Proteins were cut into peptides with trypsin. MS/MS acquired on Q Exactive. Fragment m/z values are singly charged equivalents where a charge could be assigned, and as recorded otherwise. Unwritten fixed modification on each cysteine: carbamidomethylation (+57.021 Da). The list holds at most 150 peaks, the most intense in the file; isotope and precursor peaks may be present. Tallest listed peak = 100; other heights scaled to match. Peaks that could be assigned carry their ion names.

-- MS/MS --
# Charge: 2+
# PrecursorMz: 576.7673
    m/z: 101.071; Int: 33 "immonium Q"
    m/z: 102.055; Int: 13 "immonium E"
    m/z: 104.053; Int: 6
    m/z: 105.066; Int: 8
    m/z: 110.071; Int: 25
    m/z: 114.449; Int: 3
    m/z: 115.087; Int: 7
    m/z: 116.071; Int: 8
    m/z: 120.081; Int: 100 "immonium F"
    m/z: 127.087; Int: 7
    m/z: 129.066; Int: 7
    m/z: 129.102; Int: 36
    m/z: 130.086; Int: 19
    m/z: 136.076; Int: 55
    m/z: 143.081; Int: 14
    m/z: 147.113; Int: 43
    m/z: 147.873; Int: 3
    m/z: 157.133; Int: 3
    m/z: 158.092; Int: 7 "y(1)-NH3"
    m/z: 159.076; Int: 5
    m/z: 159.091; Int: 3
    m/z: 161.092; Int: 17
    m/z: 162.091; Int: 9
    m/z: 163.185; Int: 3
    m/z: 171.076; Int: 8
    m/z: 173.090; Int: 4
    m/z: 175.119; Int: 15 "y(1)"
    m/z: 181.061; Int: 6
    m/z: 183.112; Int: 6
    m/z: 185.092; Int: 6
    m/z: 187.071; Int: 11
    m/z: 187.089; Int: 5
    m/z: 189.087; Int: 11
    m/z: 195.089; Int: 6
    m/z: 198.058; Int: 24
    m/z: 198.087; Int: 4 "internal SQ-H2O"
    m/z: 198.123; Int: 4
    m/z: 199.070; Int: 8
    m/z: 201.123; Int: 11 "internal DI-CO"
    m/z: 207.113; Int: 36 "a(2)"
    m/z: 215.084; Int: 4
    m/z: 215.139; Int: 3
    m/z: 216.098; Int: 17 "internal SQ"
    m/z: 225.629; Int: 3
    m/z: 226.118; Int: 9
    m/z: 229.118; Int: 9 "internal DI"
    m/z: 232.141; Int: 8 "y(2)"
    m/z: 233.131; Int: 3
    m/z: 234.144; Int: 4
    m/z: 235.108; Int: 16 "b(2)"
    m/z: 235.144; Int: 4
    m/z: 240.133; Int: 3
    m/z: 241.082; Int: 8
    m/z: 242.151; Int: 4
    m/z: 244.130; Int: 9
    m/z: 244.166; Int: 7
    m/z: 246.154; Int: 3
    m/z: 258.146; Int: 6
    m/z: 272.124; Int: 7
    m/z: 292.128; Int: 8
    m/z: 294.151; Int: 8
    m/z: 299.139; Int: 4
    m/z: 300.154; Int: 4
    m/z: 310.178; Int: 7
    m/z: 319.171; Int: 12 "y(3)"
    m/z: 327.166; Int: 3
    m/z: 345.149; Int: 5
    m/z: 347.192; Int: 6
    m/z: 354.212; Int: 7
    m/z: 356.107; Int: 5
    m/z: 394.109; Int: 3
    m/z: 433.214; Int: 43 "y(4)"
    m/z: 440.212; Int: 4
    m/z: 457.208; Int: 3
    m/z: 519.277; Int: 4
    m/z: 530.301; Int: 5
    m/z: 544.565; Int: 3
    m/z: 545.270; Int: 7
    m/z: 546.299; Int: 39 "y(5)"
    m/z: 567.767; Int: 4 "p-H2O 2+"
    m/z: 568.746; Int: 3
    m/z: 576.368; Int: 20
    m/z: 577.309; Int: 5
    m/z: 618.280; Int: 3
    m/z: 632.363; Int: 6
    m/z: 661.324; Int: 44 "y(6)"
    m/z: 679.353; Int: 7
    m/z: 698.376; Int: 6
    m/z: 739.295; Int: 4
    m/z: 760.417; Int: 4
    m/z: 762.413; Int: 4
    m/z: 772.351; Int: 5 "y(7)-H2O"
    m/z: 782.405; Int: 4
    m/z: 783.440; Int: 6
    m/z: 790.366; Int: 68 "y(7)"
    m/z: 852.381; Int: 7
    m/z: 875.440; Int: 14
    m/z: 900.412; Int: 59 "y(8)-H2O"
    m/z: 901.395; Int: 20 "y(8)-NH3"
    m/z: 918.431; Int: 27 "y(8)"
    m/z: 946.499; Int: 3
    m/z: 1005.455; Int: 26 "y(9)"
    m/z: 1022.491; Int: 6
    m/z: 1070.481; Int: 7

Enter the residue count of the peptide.
It contains 10 residues.

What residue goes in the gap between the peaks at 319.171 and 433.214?
A difference of 114.043 is observed; it matches asparagine (N), residue mass 114.043.

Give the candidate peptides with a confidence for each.
FSQEDINSGR
Conf.: very high, 99%

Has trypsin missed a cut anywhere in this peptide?
None.

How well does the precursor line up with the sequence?
The expected m/z is 576.7676, making the error -0.6 ppm.

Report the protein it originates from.
Chondroitin sulfate proteoglycan 4 isoform X1 (cspg4, A0AC58IX25), residues 1888 to 1897.

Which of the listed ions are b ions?
b2.